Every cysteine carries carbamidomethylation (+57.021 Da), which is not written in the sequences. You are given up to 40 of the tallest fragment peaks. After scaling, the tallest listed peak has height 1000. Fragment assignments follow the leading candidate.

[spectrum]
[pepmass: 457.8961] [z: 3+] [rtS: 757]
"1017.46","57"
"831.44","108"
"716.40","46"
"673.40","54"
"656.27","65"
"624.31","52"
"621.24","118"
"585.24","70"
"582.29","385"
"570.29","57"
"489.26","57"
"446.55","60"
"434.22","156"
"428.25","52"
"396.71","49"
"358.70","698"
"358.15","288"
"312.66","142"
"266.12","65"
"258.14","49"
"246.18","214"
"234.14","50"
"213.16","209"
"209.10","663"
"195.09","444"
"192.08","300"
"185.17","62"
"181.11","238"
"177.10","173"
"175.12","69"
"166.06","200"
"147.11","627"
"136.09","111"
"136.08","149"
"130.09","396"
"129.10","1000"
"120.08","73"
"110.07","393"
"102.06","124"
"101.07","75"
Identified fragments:
ion	m/z
y1 +K	147.11
y2 +S	234.14
y5 +PSA	489.26
y7 +AR	716.40
y7^2	358.70
y8 +D	831.44
y11^2 +GFQ	582.29
y12^3 +H	434.22
b2 +AH	209.10
b3 +G	266.12
b6 +FQD	656.27
y1-18	129.10
y1-17	130.09
a2	181.11
internal-HG	195.09
immonium Q	101.07
immonium H	110.07
immonium F	120.08
Top hit: AHGFQDARPSASK
Assignment confidence: 0.99
Mods: none | Matched intensity: 68% | Backbone bonds with an ion: 8 of 12 | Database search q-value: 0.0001 | Observed mass: 1370.666 Da | Order not shown by the fragments: F4-Q5, A7-R8, P9-A11

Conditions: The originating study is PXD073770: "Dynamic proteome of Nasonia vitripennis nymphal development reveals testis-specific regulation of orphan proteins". Material from Nasonia vitripennis was analysed. Proteolysis: trypsin. Run on Q Exactive HF.